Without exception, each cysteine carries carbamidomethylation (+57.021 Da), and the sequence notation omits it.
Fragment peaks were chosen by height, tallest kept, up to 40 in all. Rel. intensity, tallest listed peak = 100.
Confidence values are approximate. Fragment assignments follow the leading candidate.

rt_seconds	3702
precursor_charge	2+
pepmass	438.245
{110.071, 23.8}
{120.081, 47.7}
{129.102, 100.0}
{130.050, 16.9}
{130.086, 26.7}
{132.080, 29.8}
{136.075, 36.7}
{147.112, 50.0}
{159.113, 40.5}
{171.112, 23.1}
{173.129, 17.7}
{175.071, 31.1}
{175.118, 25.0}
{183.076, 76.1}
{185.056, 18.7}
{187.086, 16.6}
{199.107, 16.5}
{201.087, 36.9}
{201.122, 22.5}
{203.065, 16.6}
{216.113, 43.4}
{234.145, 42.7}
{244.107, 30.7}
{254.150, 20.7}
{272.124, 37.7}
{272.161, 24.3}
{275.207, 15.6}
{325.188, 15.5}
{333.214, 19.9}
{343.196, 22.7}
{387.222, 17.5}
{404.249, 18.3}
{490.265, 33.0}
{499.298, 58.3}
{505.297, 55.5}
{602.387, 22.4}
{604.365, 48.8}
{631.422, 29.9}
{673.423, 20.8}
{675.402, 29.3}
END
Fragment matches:
y1+ +K	147.112
y2+ +S	234.145
y3+ +V	333.214
y4+ +A	404.249
y5+ +T	505.297
y6+ +V	604.365
y7+ +A	675.402
b1+ +[Acetyl]-S	130.050
b2+ +A	201.087
b3+ +A	272.124
y1-H2O+	129.102
y1-NH3+	130.086
y4-NH3+	387.222
b2-H2O+	183.076
int. AVT-H2O	254.150
int. AVT	272.161
int. AAVT	343.196
Top hit: [Acetyl]-SAAVTAVSK
Conf.: near certain, 99%
Could also be: none
Modifications: acetylation on the N-terminus
Calculated monoisotopic mass: 874.4760 Da
Explained intensity: 50%
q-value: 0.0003
Observed mass: 874.475 Da
Order taken from the database: none

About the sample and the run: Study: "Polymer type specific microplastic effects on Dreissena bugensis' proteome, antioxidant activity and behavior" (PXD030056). Sample organism: Dreissena rostriformis bugensis. Experimental condition: material: digestive gland. The sample was digested using trypsin. Spectra from Q Exactive HF-X.